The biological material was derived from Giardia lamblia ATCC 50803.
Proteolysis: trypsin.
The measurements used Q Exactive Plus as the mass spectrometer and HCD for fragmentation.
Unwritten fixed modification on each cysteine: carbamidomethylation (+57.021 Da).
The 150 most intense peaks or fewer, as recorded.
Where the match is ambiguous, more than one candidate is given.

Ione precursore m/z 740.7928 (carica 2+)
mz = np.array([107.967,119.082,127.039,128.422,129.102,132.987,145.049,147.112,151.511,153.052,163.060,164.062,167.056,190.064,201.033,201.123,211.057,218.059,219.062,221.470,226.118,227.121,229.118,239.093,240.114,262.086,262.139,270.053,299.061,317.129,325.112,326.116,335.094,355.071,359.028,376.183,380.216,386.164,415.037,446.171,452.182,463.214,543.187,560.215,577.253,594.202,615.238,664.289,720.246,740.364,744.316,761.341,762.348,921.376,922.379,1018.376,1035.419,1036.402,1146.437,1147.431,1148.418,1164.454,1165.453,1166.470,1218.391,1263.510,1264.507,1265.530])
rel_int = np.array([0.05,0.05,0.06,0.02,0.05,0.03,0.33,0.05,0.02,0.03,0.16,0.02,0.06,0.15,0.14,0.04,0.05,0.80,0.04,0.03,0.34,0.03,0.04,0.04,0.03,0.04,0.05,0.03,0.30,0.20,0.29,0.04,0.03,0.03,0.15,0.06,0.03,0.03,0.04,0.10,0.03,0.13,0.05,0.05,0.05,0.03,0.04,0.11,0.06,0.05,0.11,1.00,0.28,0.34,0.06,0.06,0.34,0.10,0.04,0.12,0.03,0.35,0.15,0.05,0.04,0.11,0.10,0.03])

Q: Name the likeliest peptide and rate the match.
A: GCVENCPSNSNDK (99%)

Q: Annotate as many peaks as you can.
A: y1 at 147.11, y2 at 262.14, y3 at 376.18, y4 at 463.21, y5 at 577.25, y6 at 664.29, y7 at 761.34, y8 at 921.38, y9 at 1035.42, y10 at 1164.45, y11 at 1263.51, b2 at 218.06, b3 at 317.13, b4 at 446.17, b5 at 560.22, b6 at 720.25, b9 at 1018.38, y1-H2O at 129.10, y7-NH3 at 744.32, y8-H2O++ at 452.18, y10-H2O at 1146.44, y10-NH3 at 1147.43, b5-NH3 at 543.19, a2 at 190.06, internal VE-CO at 201.12, internal VE at 229.12, internal PSNS at 386.16, internal PSNSND at 615.24, b2 isotope at 219.06, y7 isotope at 762.35, y8 isotope at 922.38, y10 isotope at 1165.45, y11 isotope at 1264.51

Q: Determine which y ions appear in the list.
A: y1, y2, y3, y4, y5, y6, y7, y8, y9, y10 and y11.

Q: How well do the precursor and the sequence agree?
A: By calculation the m/z is 740.7932, which means an error of -0.5 ppm.